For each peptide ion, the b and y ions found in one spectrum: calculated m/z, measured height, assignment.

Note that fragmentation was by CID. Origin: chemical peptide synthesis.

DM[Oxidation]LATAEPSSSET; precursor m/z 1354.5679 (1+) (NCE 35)
447.191 0.01 <b4>
548.238 0.02 <b5>
607.257 1.00 <y6>
619.276 0.03 <b6>
736.300 0.20 <y7>
748.318 0.28 <b7>
807.337 0.08 <y8>
845.371 0.01 <b8>
908.384 0.17 <y9>
932.403 0.05 <b9>
979.421 0.10 <y10>
1019.435 0.12 <b10>
1092.505 0.07 <y11>
1106.467 0.13 <b11>
1235.510 0.33 <b12>
1239.541 0.03 <y12>

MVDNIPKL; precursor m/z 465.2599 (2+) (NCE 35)
132.102 0.05 <y1>
231.116 0.19 <b2>
260.197 0.05 <y2>
346.143 0.05 <b3>
357.250 0.53 <y3>
399.740 1.00 <y7 2+>
470.334 0.02 <y4>
573.270 0.27 <b5>
584.377 0.06 <y5>
670.323 0.06 <b6>
699.404 0.73 <y6>
798.472 0.94 <y7>

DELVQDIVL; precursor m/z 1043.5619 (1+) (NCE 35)
358.161 0.04 <b3>
457.229 0.04 <b4>
585.288 0.02 <b5>
587.340 0.02 <y5>
686.408 0.02 <y6>
700.315 0.05 <b6>
799.492 0.04 <y7>
813.399 0.61 <b7>
912.467 1.00 <b8>

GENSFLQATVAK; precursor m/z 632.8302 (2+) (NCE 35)
187.071 0.01 <b2>
218.150 0.11 <y2>
301.114 0.04 <b3>
317.218 0.13 <y3>
388.146 0.10 <b4>
418.266 0.28 <y4>
439.261 0.02 <y8 2+>
489.303 0.29 <y5>
535.215 0.27 <b5>
539.798 0.48 <y10 2+>
604.320 0.02 <y11 2+>
617.362 0.44 <y6>
648.299 0.11 <b6>
730.446 1.00 <y7>
776.357 0.14 <b7>
847.394 0.15 <b8>
877.514 0.33 <y8>
948.442 0.13 <b9>
964.546 0.21 <y9>
1047.510 0.13 <b10>
1078.589 0.14 <y10>
1118.548 0.12 <b11>

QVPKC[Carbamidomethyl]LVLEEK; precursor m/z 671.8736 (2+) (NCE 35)
228.134 0.06 <b2>
276.155 0.08 <y2>
405.198 0.02 <y3>
453.282 0.01 <b4>
509.784 0.02 <y8 2+>
518.282 0.06 <y4>
558.310 1.00 <y9 2+>
598.821 0.07 <b10 2+>
607.844 0.07 <y10 2+>
613.313 0.02 <b5>
617.350 0.05 <y5>
730.435 0.05 <y6>
825.465 0.01 <b7>
890.465 0.12 <y7>
938.549 0.02 <b8>
1018.560 0.02 <y8>
1067.592 0.17 <b9>
1115.613 0.76 <y9>
1196.634 0.22 <b10>
1214.681 0.06 <y10>

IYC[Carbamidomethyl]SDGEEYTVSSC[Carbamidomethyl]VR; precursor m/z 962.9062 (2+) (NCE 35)
434.218 0.13 <y3>
437.185 0.09 <b3>
486.234 0.04 <y8 2+>
521.250 0.28 <y4>
524.217 0.07 <b4>
550.756 0.15 <y9 2+>
608.282 1.00 <y5>
615.277 0.11 <y10 2+>
639.244 0.24 <b5>
643.788 0.11 <y11 2+>
696.266 0.06 <b6>
701.301 0.28 <y12 2+>
707.350 0.33 <y6>
744.817 0.17 <y13 2+>
808.398 0.63 <y7>
825.308 0.24 <b7>
906.364 0.17 <y15 2+>
954.351 0.24 <b8>
971.461 0.44 <y8>
1100.504 0.33 <y9>
1117.414 0.17 <b9>
1218.462 0.09 <b10>
1229.547 0.07 <y10>
1286.568 0.20 <y11>
1317.530 0.33 <b11>
1401.595 0.09 <y12>
1404.562 0.06 <b12>
1488.627 0.13 <y13>
1648.658 0.06 <y14>
1651.625 0.04 <b14>
1750.693 0.04 <b15>

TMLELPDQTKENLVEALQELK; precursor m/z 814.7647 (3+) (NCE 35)
233.095 0.02 <b2>
260.197 0.01 <y2>
315.695 0.03 <y5 2+>
346.180 0.04 <b3>
351.213 0.02 <y6 2+>
389.239 0.02 <y3>
415.735 0.03 <y7 2+>
465.269 0.03 <y8 2+>
475.222 0.08 <b4>
517.298 0.07 <y4>
521.811 0.03 <y9 2+>
578.832 0.04 <y10 2+>
588.306 0.18 <b5>
630.382 0.09 <y5>
643.354 0.04 <y11 2+>
685.359 0.11 <b6>
700.840 0.16 <b12 2+>
701.419 0.32 <y6>
707.401 0.09 <y12 2+>
757.382 0.38 <b13 2+>
800.386 0.24 <b7>
806.916 0.10 <b14 2+>
830.462 0.36 <y7>
871.438 0.17 <b15 2+>
879.468 0.03 <y15 2+>
906.956 0.10 <b16 2+>
928.444 1.00 <b8>
929.530 0.48 <y8>
963.498 0.13 <b17 2+>
984.536 0.71 <y17 2+>
1027.527 0.14 <b18 2+>
1029.492 0.10 <b9>
1042.614 0.07 <y9>
1049.057 0.35 <y18 2+>
1092.049 0.08 <b19 2+>
1105.599 0.52 <y19 2+>
1148.591 0.18 <b20 2+>
1156.657 0.06 <y10>
1157.587 0.09 <b10>
1171.120 0.03 <y20 2+>
1286.630 0.02 <b11>
1400.673 0.02 <b12>